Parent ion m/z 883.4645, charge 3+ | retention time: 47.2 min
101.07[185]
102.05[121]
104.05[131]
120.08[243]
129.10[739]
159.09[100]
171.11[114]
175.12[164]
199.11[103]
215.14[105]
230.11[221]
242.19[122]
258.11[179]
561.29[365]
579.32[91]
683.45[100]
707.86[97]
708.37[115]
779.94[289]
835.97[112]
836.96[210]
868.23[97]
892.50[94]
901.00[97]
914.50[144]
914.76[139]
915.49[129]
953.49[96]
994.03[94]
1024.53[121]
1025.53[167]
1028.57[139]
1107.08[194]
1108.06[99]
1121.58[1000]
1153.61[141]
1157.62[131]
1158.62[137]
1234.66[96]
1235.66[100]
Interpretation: TQLKLVECIEQELPAMEQYVKR
Conf.: near certain, 99%
Modifications: none; Share of listed intensity explained: 56%; Cleavages seen: 11 of 21; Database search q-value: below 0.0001; Source protein: Aminoglycoside phosphotransferase (Amuc_0729, B2UQ31); Species: Akkermansia muciniphila; Order not shown by the fragments: T1-Q2, K4-V6, E7-C8, Q11-E12, M16-K21
Peak annotations: 1121.58 (y9), 561.29 (y9++), 230.11 (b2), 101.07 (immonium Q), 258.11 (int EQ), 175.12 (y1), 1153.61 (y19++), 1028.57 (b9), 1158.62 (b10 13C), 1157.62 (b10), 104.05 (immonium M), 915.49 (b8), 242.19 (int LK), 1024.53 (y8), 102.05 (immonium E), 708.37 (b12++ 13C), 683.45 (b6), 1235.66 (y10 13C), 707.86 (b12++), 1234.66 (y10), 953.49 (y7), 579.32 (b10++)

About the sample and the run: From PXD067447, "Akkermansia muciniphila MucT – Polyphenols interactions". The sample was taken from Akkermansia muciniphila ATCC BAA-835. The sample: strain: MucT (ATCC BAA-835); material: cells; medium: basal medium; treatment: vehicle control; time: 21 h. Protease: trypsin. MS instrument: Orbitrap Exploris 480 | fragmentation: HCD.